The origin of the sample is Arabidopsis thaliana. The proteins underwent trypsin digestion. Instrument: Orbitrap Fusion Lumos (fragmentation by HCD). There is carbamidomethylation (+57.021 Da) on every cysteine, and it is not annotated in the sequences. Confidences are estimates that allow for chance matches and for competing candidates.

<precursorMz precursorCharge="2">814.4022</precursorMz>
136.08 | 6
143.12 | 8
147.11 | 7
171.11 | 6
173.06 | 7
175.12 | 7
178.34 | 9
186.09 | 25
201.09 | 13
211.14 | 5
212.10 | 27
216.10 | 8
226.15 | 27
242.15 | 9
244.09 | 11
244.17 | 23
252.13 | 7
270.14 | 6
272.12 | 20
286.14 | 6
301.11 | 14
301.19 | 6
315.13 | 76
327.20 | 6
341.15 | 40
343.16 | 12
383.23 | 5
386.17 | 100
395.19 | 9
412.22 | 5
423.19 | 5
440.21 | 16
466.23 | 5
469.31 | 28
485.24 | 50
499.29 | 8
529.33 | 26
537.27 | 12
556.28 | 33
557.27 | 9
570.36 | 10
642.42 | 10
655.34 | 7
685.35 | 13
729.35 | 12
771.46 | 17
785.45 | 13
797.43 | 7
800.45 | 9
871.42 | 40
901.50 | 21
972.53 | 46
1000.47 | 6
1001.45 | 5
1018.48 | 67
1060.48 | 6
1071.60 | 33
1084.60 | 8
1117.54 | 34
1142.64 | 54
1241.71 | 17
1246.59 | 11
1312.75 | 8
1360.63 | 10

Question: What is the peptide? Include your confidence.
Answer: GLPNEVFGEEGPTGPK [near certain]

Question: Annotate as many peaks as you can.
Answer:
* 143.12 = a2
* 147.11 = y1
* 171.11 = b2
* 226.15 = y2-H2O
* 244.17 = y2
* 301.19 = y3
* 341.15 = int. PNE
* 343.16 = int. NEV
* 440.21 = int. PNEV
* 499.29 = y5
* 685.35 = y7
* 729.35 = y14^2
* 871.42 = y9
* 1000.47 = y10-H2O
* 1001.45 = y10-NH3
* 1018.48 = y10
* 1246.59 = y12
* 1360.63 = y13

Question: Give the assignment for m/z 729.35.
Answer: m/z 729.35 is labelled y14^2, which refers to the last 14 residues (PNEVFGEEGPTGPK), charge 2+.

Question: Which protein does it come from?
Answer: Vacuolar protein sorting-associated protein 62 (At2g44230, A0A654F1S3), residues 517 to 532; number of other genes with the same peptide: 2.

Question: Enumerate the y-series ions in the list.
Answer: y1, y2, y3, y5, y7, y9, y10, y12, y13 and y14.

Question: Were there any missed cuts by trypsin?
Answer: Missed sites: 0.